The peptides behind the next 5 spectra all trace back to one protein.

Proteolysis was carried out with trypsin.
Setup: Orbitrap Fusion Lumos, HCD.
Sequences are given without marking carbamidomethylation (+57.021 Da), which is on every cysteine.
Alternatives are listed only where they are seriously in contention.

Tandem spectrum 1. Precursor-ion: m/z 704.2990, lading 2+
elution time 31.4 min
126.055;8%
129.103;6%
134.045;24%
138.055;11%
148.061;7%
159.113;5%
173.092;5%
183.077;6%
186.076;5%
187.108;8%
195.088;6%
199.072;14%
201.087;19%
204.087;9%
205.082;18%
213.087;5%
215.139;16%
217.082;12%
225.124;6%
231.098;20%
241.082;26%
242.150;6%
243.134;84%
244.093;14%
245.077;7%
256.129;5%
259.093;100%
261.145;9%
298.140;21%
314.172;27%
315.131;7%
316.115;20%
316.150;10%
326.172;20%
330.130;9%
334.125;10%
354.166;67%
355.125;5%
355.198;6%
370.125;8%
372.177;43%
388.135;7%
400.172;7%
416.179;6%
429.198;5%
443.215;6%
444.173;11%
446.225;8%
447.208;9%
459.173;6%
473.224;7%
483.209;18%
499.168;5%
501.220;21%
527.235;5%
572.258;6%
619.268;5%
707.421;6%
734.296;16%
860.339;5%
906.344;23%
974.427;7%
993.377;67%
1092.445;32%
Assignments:
134.045: y1 +D
619.268: y5
734.296: y6 +D
906.344: y8 +GD
993.377: y9 +S
1092.445: y10 +V
217.082: b2 +ES
316.150: b3 +V
245.077: y2-18
199.072: b2-18
298.140: b3-18
330.130: AEE internal
Best match: ESVVSGDDRAEED
Certainty: high, 98%
Lower-ranked matches: none

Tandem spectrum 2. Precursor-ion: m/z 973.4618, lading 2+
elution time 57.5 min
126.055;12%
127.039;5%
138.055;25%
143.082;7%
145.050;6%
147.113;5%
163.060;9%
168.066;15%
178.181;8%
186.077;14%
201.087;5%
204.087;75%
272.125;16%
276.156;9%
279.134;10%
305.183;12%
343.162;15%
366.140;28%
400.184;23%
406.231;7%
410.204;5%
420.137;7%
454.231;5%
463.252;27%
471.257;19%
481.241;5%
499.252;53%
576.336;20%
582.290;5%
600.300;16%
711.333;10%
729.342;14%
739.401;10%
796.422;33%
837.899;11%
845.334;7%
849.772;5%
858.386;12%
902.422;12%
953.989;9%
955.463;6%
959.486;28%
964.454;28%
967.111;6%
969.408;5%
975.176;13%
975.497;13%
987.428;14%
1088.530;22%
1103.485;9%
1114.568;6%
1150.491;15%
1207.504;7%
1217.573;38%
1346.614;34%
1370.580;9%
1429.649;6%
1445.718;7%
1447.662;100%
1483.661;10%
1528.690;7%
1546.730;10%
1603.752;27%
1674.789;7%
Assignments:
147.113: y1 +K
305.183: y3 +SA
406.231: y4 +T
463.252: y5 +G
576.336: y6 +L
739.401: y7 +Y
796.422: y8 +G
959.486: y9 +Y
1088.530: y10 +Q[Deamidated]
1217.573: y11 +E
1346.614: y12 +E
1447.662: y13 +T
1546.730: y14 +V
1603.752: y15 +G
1674.789: y16 +A
837.899: y16^2
902.422: y17^2 +E
143.082: b2 +AA
272.125: b3 +E
343.162: b4 +A
400.184: b5 +G
499.252: b6 +V
600.300: b7 +T
729.342: b8 +E
858.386: b9 +E
987.428: b10 +Q[Deamidated]
1150.491: b11 +Y
1207.504: b12 +G
1370.580: b13 +Y
1483.661: b14 +L
1429.649: y13-18
481.241: b6-18
582.290: b7-18
711.333: b8-18
471.257: a6
964.454: precursor-18^2
201.087: AE internal
Best match: AAEAGVTEEQ[Deamidated]YGYLGTSAK
Certainty: high, 99%
Lower-ranked matches: none

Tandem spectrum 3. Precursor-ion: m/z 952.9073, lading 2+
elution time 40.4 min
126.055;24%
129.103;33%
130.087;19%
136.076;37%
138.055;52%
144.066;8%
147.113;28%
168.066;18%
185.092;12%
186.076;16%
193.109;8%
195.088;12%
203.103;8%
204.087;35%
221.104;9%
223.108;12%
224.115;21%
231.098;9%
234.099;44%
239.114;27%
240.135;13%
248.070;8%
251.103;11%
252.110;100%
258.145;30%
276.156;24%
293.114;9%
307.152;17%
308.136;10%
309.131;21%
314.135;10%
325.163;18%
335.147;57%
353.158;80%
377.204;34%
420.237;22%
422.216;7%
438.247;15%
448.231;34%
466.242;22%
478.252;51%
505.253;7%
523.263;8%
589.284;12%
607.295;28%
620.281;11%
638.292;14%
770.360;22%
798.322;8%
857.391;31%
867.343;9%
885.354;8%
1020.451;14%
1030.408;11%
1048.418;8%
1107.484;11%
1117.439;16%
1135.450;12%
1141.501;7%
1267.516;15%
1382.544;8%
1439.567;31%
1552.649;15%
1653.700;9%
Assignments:
147.113: y1 +K
276.156: y2 +E
377.204: y3 +T
478.252: y4 +T
607.295: y5 +E
770.360: y6 +Y
857.391: y7 +S
1020.451: y8 +Y
1107.484: y9 +S
1267.516: y10 +C
1382.544: y11 +D
1439.567: y12 +G
1552.649: y13 +L
1653.700: y14 +T
252.110: b3 +GGH
353.158: b4 +T
466.242: b5 +L
523.263: b6 +G
638.292: b7 +D
798.322: b8 +C
885.354: b9 +S
1048.418: b10 +Y
1135.450: b11 +S
129.103: y1-18
130.087: y1-17
258.145: y2-18
589.284: y5-18
234.099: b3-18
335.147: b4-18
448.231: b5-18
505.253: b6-18
620.281: b7-18
867.343: b9-18
1030.408: b10-18
1117.439: b11-18
224.115: a3
325.163: a4
438.247: a5
185.092: TT-18 internal
195.088: GH internal
203.103: TT internal
221.104: HT-18 internal
223.108: SY-28 internal
231.098: ET internal
239.114: HT internal
248.070: CS internal
251.103: SY internal
293.114: YE internal
136.076: Y immonium
Best match: GGHTLGDCSYSYETTEK
Certainty: high, 99%
Lower-ranked matches: none

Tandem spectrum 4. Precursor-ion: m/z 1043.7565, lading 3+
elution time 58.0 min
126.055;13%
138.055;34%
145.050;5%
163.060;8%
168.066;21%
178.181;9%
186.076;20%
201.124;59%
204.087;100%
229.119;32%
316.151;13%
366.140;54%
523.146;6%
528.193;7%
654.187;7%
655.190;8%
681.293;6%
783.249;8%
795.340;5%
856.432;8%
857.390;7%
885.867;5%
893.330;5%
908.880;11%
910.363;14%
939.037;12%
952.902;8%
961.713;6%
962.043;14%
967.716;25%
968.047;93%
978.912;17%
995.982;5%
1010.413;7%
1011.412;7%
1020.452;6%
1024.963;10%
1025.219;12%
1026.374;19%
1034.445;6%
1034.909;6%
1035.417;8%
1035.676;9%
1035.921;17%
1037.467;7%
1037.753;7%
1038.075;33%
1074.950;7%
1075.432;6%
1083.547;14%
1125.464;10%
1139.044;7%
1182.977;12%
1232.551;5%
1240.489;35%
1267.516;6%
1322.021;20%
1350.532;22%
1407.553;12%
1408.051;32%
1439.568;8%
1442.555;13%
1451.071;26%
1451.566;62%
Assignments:
857.390: y7
1020.452: y8 +Y
1267.516: y10 +CS
1439.568: y12 +GD
952.902: y17^2
1010.413: y18^2 +D
1125.464: y20^2 +TE
1182.977: y21^2 +D
1240.489: y22^2 +D
1322.021: y23^2 +Y
1350.532: y24^2 +G
1407.553: y25^2 +N
1451.071: y26^2 +S
967.716: y26^3
229.119: b2 +DI
316.151: b3 +S
1442.555: y26-17^2
201.124: a2
1037.753: precursor-18^3
1038.075: precursor-17^3
1408.051: y25^2 iso1
1451.566: y26^2 iso1
Best match: DISNGYDDTEDGGHTLGDCSYSYETTEK
Certainty: high, 99%
Lower-ranked matches: none

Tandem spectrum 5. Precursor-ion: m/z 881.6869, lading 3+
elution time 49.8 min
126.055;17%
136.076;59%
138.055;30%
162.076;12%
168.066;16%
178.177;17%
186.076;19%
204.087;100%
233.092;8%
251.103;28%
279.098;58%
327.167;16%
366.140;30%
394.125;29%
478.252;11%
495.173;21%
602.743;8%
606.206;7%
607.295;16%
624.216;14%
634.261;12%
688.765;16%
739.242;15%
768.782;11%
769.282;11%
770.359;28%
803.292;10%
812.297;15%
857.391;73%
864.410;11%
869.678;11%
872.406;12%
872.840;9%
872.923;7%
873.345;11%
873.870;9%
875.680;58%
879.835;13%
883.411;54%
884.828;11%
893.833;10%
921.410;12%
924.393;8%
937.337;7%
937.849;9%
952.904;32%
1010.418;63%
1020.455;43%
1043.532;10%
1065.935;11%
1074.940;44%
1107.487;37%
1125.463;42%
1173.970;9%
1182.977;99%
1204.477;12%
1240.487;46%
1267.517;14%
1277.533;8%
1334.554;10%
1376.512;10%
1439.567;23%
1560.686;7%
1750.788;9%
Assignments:
478.252: y4
607.295: y5 +E
770.359: y6 +Y
857.391: y7 +S
1020.455: y8 +Y
1107.487: y9 +S
1267.517: y10 +C
634.261: y10^2
1439.567: y12 +GD
924.393: y16^2
952.904: y17^2 +G
1010.418: y18^2 +D
1074.940: y19^2 +E
1125.463: y20^2 +T
1182.977: y21^2 +D
1240.487: y22^2 +D
279.098: b2 +YD
394.125: b3 +D
495.173: b4 +T
624.216: b5 +E
739.242: b6 +D
1204.477: b11
602.743: b11^2
688.765: b13^2 +GD
768.782: b14^2 +C
812.297: b15^2 +S
893.833: b16^2 +Y
1065.935: y19-18^2
1173.970: y21-18^2
606.206: b5-18
803.292: b15-18^2
884.828: b16-18^2
251.103: a2
875.680: precursor-18^3
136.076: Y immonium
769.282: b14^2 iso1
Best match: YDDTEDGGHTLGDCSYSYETTEK
Certainty: high, 99%
Lower-ranked matches: none

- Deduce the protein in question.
  Microtubule-associated protein 1B (Map1b, P14873, Mus musculus).